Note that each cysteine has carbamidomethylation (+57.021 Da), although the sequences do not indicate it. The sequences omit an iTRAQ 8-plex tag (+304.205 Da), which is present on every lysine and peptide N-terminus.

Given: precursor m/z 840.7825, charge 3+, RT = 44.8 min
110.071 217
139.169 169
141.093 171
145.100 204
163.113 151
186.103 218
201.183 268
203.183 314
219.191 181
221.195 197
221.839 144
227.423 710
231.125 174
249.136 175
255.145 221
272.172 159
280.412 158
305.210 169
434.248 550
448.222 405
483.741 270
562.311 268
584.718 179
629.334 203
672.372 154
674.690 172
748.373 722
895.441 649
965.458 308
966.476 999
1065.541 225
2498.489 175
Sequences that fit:
* EQADFAVEALAKATYER [very likely, 90%]
Modifications: only the fixed ones; Formula: C98[13C]14H178N28[15N]2O35; Error: -8.9 ppm; Intensity explained: 39%; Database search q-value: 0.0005; Measured neutral mass: 2519.326 Da
Fragment assignments:
110.071 217 ?
139.169 169 ?
141.093 171 ?
145.100 204 ?
163.113 151 ?
186.103 218 ?
201.183 268 ?
203.183 314 ?
219.191 181 ?
221.195 197 ?
221.839 144 ?
227.423 710 ?
231.125 174 ?
249.136 175 ?
255.145 221 ?
272.172 159 ?
280.412 158 ?
305.210 169 tag ion
434.248 550 b1
448.222 405 ?
483.741 270 ?
562.311 268 b2
584.718 179 ?
629.334 203 ?
672.372 154 ?
674.690 172 ?
748.373 722 b4
895.441 649 b5
965.458 308 ?
966.476 999 b6
1065.541 225 b7
2498.489 175 ?

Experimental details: Sample organism: Capra hircus. Experimental condition: strain: Anhui white goat; material: ovary; itraq mix: prepubertal and pubertal ovaries. Proteolysis was carried out with trypsin. The experiment used Q Exactive HF as its mass spectrometer.